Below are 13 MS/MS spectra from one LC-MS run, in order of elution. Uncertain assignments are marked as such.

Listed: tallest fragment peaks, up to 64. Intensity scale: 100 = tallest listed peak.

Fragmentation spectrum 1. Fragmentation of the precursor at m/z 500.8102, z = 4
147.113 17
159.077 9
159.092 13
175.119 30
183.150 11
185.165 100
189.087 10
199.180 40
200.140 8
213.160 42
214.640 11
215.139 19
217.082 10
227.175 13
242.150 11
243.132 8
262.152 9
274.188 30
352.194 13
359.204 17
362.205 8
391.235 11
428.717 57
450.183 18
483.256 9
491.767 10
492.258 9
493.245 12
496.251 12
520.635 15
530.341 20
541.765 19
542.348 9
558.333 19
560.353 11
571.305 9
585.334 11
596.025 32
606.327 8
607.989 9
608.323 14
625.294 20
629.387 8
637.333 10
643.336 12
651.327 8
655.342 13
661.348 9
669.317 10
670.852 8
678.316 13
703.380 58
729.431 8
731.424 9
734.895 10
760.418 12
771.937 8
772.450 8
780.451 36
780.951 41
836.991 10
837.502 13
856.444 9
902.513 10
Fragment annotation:
a2 185.165
y6 703.380
b2 213.160
y14++ isotope 780.951
y14++ 780.451
y16+++ 596.025
y15+++ 558.333
y1 147.113
y14+++ 520.635
y6++ 352.194
y4 493.245
y15++ 836.991
y8 902.513
y5 606.327
y14-NH3++ 771.937
y3 362.205
Proposed peptide: LVLLSTKNKVAKPLMNTK selected as M+2 (99%)
Matched intensity: 40% | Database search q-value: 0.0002 | Species: Nematostella vectensis

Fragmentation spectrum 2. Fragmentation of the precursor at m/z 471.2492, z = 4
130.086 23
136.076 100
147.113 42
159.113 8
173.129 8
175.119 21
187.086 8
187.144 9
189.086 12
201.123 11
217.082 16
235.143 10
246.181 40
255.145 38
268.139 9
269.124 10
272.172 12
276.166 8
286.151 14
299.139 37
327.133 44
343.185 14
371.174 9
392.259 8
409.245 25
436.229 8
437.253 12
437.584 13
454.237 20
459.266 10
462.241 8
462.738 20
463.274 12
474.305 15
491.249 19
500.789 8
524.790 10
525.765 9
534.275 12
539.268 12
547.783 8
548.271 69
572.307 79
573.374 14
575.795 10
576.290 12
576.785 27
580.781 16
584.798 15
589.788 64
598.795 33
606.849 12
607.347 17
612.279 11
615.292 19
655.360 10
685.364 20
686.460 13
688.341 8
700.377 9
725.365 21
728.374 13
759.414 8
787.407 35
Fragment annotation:
imm. Y 136.076
y4 572.307
b10++ 548.271
b11-H2O++ 589.788
int YY 327.133
y1 147.113
y2 246.181
int YY-CO 299.139
b7 787.407
b11++ 598.795
y3 409.245
y1-NH3 130.086
b8++ 462.738
b4 454.237
b9++ 491.249
b2 286.151
b10-H2O++ 539.268
b2-NH3 269.124
b2-H2O 268.139
b4-H2O 436.229
b6 688.341
y9++ 547.783
a7 759.414
Proposed peptide: ERPAYAVHGNTLYYVK selected as M+1 (99%)
Matched intensity: 57% | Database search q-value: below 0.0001 | Species: Nematostella vectensis

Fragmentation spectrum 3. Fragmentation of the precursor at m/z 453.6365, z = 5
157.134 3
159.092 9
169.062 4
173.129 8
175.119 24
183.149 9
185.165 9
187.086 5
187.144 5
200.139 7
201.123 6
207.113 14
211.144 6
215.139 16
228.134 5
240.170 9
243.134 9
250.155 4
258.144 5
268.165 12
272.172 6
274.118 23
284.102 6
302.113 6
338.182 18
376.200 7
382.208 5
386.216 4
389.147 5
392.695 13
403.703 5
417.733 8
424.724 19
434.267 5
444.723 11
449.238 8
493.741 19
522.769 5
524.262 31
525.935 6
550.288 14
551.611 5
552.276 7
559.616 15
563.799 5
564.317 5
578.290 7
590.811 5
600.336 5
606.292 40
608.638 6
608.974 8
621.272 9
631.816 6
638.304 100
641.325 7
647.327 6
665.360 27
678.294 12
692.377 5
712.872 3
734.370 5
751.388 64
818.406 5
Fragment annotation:
y1 175.119
y8++ 493.741
y5+++ 207.113
y9++ 550.288
y10++ 631.816
Proposed peptide: AYAPVKEIEYITEHSSNRR selected as M+1 (85%)
Matched intensity: 10% | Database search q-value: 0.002 | Species: Nematostella vectensis

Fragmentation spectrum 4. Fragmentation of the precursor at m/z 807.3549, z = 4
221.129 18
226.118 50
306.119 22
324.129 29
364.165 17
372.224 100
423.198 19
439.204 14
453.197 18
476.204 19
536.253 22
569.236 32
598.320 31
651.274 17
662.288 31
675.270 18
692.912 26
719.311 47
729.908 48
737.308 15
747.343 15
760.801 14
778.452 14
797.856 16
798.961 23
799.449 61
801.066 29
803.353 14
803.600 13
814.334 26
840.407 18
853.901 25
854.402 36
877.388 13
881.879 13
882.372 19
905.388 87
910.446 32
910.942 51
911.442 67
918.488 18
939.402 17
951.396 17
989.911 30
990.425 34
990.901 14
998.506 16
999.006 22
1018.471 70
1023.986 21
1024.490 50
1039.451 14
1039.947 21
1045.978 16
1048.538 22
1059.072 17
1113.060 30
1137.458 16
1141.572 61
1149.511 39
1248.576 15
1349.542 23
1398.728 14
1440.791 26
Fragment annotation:
b7 905.388
b8 1018.471
b6 719.311
b9 1149.511
b14++ isotope 854.402
y10++ 569.236
b5 662.288
y18++ 989.911
int GEH 324.129
y7 814.334
b14++ 853.901
y12 1349.542
y5 536.253
int GEH-H2O 306.119
y19++ isotope 1039.947
y8++ 476.204
b7++ 453.197
y12++ 675.270
y3 364.165
y6 651.274
y17++ 939.402
y8 951.396
y10 1137.458
b10 1248.576
y14++ 760.801
y19++ 1039.451
y16++ 881.879
a7 877.388
Proposed peptide: RFENDGWLMVTDNKGNPDGEHYDATC(+57.02)GK (75%)

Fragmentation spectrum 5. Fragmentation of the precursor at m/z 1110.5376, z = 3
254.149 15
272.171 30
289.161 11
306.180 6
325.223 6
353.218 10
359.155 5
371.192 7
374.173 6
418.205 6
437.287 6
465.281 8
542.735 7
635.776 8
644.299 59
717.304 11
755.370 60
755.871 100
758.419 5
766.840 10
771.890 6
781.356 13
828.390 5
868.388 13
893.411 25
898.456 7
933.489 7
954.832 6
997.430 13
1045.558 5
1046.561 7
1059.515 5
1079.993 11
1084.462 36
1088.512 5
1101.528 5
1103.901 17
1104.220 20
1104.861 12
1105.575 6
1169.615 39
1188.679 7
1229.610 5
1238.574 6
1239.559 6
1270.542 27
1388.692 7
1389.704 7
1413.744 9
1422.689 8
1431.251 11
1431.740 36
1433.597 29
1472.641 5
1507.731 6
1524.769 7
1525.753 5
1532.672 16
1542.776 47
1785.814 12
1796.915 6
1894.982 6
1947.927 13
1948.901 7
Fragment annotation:
y6 644.299
b14 1542.776
b11 1169.615
y10 1084.462
y12 1433.597
y11 1270.542
y16++ 893.411
y13 1532.672
int PGV 254.149
y7 781.356
y8 868.388
y9 997.430
y16 1785.814
y3 289.161
y12++ 717.304
y19++ 1079.993
y13++ 766.840
int PGVV 353.218
b13 1413.744
y11++ 635.776
b14-H2O 1524.769
b4 371.192
b17++ 898.456
y10++ 542.735
y4 418.205
b18 1894.982
int PFE 374.173
b14++ 771.890
b14-NH3 1525.753
Proposed peptide: EAIGLSEVRVDPFEPGVVYWSESHPEEGGR selected as M+2 (99%)
Matched intensity: 51% | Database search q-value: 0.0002 | Species: Nematostella vectensis

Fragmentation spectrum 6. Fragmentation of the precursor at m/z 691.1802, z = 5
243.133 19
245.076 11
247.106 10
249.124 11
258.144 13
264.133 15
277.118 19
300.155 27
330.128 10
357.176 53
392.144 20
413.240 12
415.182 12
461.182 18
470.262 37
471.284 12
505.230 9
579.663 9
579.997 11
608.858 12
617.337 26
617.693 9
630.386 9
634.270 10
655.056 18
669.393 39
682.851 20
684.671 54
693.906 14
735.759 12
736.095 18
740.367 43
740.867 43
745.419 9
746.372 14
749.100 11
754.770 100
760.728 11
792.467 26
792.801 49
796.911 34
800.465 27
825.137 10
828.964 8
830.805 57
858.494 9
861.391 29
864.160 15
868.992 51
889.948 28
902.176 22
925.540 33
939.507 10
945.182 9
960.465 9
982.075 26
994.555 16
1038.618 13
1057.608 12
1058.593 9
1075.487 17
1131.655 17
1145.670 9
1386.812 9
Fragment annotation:
y21+++ 754.770
y23+++ 830.805
b3 357.176
y16++ 868.992
y22+++ isotope 792.801
y6 669.393
b4 470.262
y17++ 925.540
b7 861.391
y15++ 800.465
int LGE 300.155
y22+++ 792.467
y18++ 982.075
b5 617.337
y25+++ 902.176
int FED 392.144
int IE 243.133
int FE 277.118
y18+++ 655.056
y20+++ isotope 736.095
y21++ 1131.655
b9 1075.487
y13++ 693.906
b6 746.372
y19++ 1038.618
y2-NH3 258.144
y4 471.284
int DLGE 415.182
int LGEI 413.240
y20+++ 735.759
y11++ 608.858
y16+++ isotope 579.997
int FE-CO 249.124
int ED 245.076
int DVD 330.128
y26+++ 945.182
b8 960.465
int LFED 505.230
y10 1145.670
y13 1386.812
y16+++ 579.663
Proposed peptide: NIELFEDVDLGEILLHNVGLAGYKKPTPVQK selected as M+2 (99%)
Matched intensity: 70% | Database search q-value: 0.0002 | Species: Nematostella vectensis

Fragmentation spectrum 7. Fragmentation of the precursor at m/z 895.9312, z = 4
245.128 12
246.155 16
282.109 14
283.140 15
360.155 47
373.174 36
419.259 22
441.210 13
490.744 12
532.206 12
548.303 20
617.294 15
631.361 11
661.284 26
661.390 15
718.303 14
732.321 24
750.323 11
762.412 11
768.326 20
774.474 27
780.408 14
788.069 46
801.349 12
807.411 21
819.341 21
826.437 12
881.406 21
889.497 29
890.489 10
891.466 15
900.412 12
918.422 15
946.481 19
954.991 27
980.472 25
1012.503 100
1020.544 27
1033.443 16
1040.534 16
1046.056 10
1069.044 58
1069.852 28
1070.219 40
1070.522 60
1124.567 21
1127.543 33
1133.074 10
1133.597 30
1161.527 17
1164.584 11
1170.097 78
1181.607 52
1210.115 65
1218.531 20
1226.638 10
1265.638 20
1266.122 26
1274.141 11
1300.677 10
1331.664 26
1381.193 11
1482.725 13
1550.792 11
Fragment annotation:
y17++ 1012.503
y21++ 1210.115
y18++ 1069.044
y20++ 1181.607
int DPF 360.155
y20+++ 788.069
b4 373.174
y8 889.497
y28+++ 1069.852
y16++ 954.991
y9 1020.544
y7 774.474
int PFDSVD 661.284
y23++ 1331.664
b7 732.321
y4 419.259
y19-NH3++ 1124.567
b8 819.341
y5 548.303
b12 1218.531
y22-NH3++ 1265.638
y16-NH3++ 946.481
b10 1033.443
b6 617.294
int QGP 283.140
b9 918.422
y6 661.390
b8-H2O 801.349
b9-H2O 900.412
y14++ 826.437
int PF 245.128
y13++ 762.412
y22++ 1274.141
y11++ 631.361
y24++ 1381.193
y19++ 1133.074
Proposed peptide: TVGDPFDSVDQGPQIDQEQFDKIMDLIESGKK selected as M+1 (99%)
Matched intensity: 62% | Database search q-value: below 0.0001 | Species: Nematostella vectensis

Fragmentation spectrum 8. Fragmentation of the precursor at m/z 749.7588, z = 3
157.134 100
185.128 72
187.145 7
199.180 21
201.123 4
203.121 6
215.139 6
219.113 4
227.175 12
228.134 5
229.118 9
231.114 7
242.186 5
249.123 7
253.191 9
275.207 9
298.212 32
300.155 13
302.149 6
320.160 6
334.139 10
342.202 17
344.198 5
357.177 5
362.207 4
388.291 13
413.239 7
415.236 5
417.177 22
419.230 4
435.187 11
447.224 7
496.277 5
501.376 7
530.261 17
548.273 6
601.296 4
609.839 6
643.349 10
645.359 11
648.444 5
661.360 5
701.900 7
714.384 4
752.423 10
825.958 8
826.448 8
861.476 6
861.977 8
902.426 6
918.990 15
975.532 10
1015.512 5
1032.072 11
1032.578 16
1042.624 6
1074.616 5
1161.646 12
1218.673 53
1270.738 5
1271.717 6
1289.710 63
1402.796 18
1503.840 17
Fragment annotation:
a2 157.134
b2 185.128
y12 1289.710
y11 1218.673
b3 298.212
int IL-CO 199.180
y13 1402.796
int LLD 342.202
y14 1503.840
y19++ isotope 1032.578
y17++ 918.990
int LDA 300.155
y3 388.291
int IL 227.175
y10 1161.646
y19++ 1032.072
y12++ 645.359
int DAFT 435.187
y18++ 975.532
y14++ 752.423
int DAF 334.139
y2 275.207
int LD 229.118
y15++ 825.958
y16++ isotope 861.977
int TI-CO 187.145
int FT-H2O 231.114
int FT 249.123
y4 501.376
y13++ 701.900
int LLDA 413.239
int LDAF 447.224
int AFT 320.160
y16++ 861.476
y11++ 609.839
int AFT-H2O 302.149
int TI 215.139
y9 1074.616
y5 648.444
int LK 242.186
int FTI-H2O 344.198
int AF 219.113
int FTI 362.207
int VT 201.123
Proposed peptide: AILLDAFTIAGSD(-18.01)EVTFILKK (55%); else AILLDAFTIAGSDEVT(-18.01)FILKK (20%); else AILLDAFTIAGS(-18.01)DEVTFILKK (5%); else AILLDAFTIAGSDE(-18.01)VTFILKK (5%)
Species: Nematostella vectensis

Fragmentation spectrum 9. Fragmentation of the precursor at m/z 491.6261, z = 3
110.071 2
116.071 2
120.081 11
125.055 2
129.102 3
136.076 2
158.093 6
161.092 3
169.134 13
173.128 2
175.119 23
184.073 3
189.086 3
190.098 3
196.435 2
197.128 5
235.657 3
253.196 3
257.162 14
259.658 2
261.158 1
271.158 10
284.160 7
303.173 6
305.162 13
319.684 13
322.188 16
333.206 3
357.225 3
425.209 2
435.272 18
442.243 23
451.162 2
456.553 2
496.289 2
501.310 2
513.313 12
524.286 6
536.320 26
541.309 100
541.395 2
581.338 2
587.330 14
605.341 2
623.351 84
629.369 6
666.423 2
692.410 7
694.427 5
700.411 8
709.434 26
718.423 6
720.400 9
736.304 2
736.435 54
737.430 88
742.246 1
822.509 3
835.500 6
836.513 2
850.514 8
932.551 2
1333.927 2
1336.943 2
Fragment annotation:
b4 541.309
b6 737.430
y5 623.351
y6 736.435
a6 709.434
y4 536.320
b3 442.243
y1 175.119
y3 435.272
y2 322.188
int VP-CO 169.134
b5++ 319.684
y2-NH3 305.162
a4 513.313
imm. F 120.081
b4++ 271.158
b6-NH3 720.400
b7 850.514
b4-NH3 524.286
y6-H2O 718.423
y5-H2O++ 303.173
y1-NH3 158.093
y7 835.500
int VP 197.128
a1 129.102
int ST-CO 161.092
int ST 189.086
y8 932.551
y5-H2O 605.341
y4-H2O++ 259.658
int LF 261.158
Proposed peptide: (+43.01)-LREVPVLSTLFR (90%)
Mass error: +3.6 ppm | Matched intensity: 84% | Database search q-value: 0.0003 | Species: Nematostella vectensis

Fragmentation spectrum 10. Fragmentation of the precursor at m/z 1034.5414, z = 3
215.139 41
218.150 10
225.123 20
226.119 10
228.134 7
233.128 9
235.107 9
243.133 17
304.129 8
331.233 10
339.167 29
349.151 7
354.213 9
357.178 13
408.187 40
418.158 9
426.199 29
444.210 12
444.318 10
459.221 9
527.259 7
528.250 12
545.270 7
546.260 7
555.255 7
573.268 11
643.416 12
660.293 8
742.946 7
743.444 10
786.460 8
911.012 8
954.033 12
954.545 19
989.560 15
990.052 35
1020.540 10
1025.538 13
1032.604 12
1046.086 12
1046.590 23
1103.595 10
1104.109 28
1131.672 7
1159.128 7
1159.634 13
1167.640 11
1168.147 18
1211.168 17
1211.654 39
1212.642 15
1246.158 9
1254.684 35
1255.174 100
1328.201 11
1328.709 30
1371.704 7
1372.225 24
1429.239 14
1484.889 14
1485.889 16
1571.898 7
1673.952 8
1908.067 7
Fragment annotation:
a2 215.139
y23++ 1254.684
y24++ isotope 1328.709
b3-H2O 339.167
b4-H2O 426.199
y19++ isotope 1046.590
b2-H2O 225.123
y21++ isotope 1168.147
b2 243.133
y22++ 1211.168
y13 isotope 1485.889
y18++ 989.560
y13 1484.889
b3 357.178
y21-NH3++ isotope 1159.634
y17++ 954.033
y6 643.416
y9 1032.604
b4 444.210
y19++ 1046.086
b5-H2O 573.268
y24++ 1328.201
y21++ 1167.640
y3 331.233
y2 218.150
int PQ 226.119
y4 444.318
y20++ 1103.595
y13++ isotope 743.444
y23-NH3++ 1246.158
int SF 235.107
int PQK 354.213
int SSQD 418.158
y14++ 786.460
b6-H2O 660.293
int NSF 349.151
y14 1571.898
y25++ 1371.704
y21-NH3++ 1159.128
y10 1131.672
y13++ 742.946
int LN 228.134
Proposed peptide: ELNSFSSQDIASFTSPQKVEFLAQLLAK selected as M+3 (98%)
Matched intensity: 58% | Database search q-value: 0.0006

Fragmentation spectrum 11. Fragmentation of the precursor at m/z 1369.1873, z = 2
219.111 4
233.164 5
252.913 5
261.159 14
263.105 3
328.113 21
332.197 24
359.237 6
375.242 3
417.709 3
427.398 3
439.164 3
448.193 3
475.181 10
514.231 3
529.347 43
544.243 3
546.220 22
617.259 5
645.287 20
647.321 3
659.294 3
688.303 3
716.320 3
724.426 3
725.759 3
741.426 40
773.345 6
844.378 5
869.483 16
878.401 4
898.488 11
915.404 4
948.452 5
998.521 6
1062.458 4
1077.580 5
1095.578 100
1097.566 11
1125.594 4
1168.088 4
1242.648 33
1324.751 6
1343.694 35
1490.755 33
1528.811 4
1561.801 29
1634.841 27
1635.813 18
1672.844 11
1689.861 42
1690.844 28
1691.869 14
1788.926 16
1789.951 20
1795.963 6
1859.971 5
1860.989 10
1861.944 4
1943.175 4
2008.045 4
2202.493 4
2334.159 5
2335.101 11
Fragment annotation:
y11 1095.578
y5 529.347
y16 1689.861
y7 741.426
y13 1343.694
y12 1242.648
y14 1490.755
y15 1561.801
b3 332.197
int PDDFA 546.220
int PDD 328.113
int PDDFAV 645.287
y17 1788.926
y9 869.483
b2 261.159
y16-NH3 1672.844
int PDDF 475.181
y18 isotope 1860.989
y3 359.237
y10 998.521
y18 1859.971
y22 2334.159
b9 948.452
a2 233.164
int FA 219.111
int DF 263.105
Proposed peptide: IFAAPDDFAVQAFTFPEGAPDGILAR selected as M+1 (99%)
Matched intensity: 68% | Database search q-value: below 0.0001 | Species: Nematostella vectensis

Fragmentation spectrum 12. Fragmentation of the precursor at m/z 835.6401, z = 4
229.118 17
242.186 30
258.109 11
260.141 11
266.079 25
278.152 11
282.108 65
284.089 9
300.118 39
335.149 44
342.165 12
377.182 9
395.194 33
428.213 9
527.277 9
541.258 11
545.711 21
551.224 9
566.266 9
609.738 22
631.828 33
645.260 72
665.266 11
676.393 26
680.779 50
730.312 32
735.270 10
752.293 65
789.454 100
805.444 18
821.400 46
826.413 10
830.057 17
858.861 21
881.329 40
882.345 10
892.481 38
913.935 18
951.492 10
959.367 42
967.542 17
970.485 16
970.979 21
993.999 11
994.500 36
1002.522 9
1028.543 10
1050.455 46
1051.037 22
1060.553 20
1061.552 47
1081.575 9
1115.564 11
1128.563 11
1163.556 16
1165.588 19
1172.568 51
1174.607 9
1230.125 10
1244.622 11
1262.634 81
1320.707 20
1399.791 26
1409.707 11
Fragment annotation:
y6 752.293
b20++ 1172.568
y2 335.149
y7 881.329
b17++ isotope 994.500
b20-H2O++ 1163.556
b17++ 993.999
y5 665.266
y6-NH3 735.270
y4 551.224
b9 1002.522
Proposed peptide: KPVNSFSLEFLEEIHDTLEDLESNTDC(+57.02)R selected as M+2 (55%); else KPVN(+0.98)SFSLEFLEEIHDTLEDLESNTDC(+57.02)R selected as M+1 (35%)

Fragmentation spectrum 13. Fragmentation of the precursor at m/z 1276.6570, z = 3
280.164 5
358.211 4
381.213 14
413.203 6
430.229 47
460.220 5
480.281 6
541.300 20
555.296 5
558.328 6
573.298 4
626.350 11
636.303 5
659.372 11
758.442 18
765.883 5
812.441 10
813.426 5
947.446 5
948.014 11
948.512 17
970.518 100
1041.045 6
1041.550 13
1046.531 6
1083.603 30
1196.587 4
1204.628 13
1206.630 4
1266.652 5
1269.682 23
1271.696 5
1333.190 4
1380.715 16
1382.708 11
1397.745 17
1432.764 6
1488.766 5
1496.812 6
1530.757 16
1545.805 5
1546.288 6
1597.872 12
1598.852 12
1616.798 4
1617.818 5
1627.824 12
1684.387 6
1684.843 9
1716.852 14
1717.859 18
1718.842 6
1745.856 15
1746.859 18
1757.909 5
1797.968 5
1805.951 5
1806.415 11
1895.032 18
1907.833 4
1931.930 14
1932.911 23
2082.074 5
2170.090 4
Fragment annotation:
y9 970.518
y4 430.229
y10 1083.603
y11 1269.682
y5-NH3 541.300
y7 758.442
a15 1717.859
b15 isotope 1746.859
y17 1895.032
y12 1397.745
y17++ isotope 948.512
y12-NH3 1380.715
b15 1745.856
b16 1931.930
y18++ isotope 1041.550
y14 1597.872
y6 659.372
y17++ 948.014
y11-H2O++ 626.350
y13 1496.812
y5 558.328
b9-NH3 1046.531
y4-NH3 413.203
y18++ 1041.045
b4 460.220
int PFLYD 636.303
b8-NH3 947.446
y16 1797.968
y27++ 1545.805
y31++ 1805.951
b5-H2O 555.296
b14 1616.798
int PFL 358.211
b5 573.298
Proposed peptide: NTPFLYDLVMTHALEWPSLTVQWLPDVTKPEGK selected as M+2 (85%); else NTPFLYDLVMTHALEWPSLTVQ(+0.98)WLPDVTKPEGK selected as M+1 (15%)
Matched intensity: 68% | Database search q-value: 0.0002 | Species: Nematostella vectensis

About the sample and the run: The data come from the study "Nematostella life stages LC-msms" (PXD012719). The sample analysed here came from Nematostella vectensis. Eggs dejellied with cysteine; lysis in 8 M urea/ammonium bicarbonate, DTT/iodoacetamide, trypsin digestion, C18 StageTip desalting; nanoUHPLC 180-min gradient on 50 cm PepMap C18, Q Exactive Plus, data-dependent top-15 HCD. Enzyme used for proteolysis: trypsin. Ions fragmented via HCD.